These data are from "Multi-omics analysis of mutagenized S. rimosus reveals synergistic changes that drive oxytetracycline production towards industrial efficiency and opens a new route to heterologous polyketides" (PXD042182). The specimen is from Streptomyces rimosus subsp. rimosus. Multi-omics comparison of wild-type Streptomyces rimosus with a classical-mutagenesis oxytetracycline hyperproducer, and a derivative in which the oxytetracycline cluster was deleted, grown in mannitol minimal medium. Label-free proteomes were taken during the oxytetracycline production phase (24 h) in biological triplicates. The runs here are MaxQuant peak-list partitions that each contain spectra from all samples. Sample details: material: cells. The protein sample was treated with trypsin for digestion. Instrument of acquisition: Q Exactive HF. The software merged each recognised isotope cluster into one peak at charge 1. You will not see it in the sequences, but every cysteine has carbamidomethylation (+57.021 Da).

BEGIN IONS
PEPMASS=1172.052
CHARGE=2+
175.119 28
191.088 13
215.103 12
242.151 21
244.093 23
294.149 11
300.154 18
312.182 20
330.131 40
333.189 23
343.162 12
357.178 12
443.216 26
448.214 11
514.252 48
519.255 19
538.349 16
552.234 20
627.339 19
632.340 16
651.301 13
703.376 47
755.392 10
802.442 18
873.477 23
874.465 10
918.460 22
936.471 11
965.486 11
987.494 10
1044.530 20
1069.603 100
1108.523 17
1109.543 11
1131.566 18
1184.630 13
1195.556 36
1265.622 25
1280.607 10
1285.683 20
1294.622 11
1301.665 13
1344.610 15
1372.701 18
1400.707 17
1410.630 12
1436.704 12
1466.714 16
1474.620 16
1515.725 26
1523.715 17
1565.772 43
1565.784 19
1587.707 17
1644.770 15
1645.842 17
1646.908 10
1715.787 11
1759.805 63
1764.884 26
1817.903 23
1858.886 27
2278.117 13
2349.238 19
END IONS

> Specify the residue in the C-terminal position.
Arginine, i.e. R.

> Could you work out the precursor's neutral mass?
Subtract 1.00728 from the m/z and multiply the result by 2: 2342.089 Da.

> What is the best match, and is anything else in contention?
IQDGAVDEDDTDPVAVALADASR 0.99

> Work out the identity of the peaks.
175.119 (y1), 242.151 (b2), 244.093 (int(DGA)), 300.154 (int(LAD)), 333.189 (y3), 343.162 (int(DGAV)), 357.178 (b3), 448.214 (y4), 519.255 (y5), 632.340 (y6), 703.376 (y7), 802.442 (y8), 873.477 (y9), 1069.603 (y11), 1184.630 (y12), 1285.683 (y13), 1400.707 (y14), 1515.725 (y15), 1644.770 (y16), 1759.805 (y17), 1858.886 (y18)

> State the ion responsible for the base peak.
That's y11 at m/z 1069.603, in other words the last 11 residues (PVAVALADASR), charge 1+.

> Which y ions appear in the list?
y1, y3, y4, y5, y6, y7, y8, y9, y11, y12, y13, y14, y15, y16, y17 and y18.

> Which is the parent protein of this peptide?
15-cis-phytoene synthase (crtB2, A0ABY3YVI2), residues 81 to 103.